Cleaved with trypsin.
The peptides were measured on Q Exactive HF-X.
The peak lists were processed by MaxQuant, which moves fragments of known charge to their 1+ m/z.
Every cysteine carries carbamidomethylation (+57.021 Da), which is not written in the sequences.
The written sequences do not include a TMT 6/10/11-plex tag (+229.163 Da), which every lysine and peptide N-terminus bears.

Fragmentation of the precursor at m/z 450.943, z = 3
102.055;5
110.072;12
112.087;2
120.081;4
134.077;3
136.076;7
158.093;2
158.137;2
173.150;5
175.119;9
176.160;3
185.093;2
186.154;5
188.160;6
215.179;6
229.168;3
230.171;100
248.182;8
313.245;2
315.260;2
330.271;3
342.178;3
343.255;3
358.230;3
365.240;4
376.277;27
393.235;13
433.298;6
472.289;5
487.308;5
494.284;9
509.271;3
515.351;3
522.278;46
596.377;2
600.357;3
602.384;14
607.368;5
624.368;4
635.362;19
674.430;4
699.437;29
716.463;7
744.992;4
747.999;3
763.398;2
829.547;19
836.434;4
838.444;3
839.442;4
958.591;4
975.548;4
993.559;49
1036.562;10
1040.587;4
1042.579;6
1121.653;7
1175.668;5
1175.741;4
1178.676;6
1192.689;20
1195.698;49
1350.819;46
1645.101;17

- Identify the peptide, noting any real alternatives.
  1. YELPSRK	probable

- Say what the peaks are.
  230.17 [whole tag], 1350.82 [precursor], 522.28 [b2], 699.44 [y4-NH3], 376.28 [y1], 829.55 [y5], 635.36 [b3], 602.38 [y3-NH3], 393.24 [b1], 494.28 [a2], 716.46 [y4], 136.08 [immonium Y], 102.06 [immonium E], 607.37 [a3], 958.59 [y6], 365.24 [a1], 975.55 [b6], 515.35 [y2-NH3], 112.09 [immonium R-NH3]

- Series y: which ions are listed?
  y1, y4, y5 and y6.

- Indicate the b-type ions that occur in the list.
  b1, b2, b3 and b6.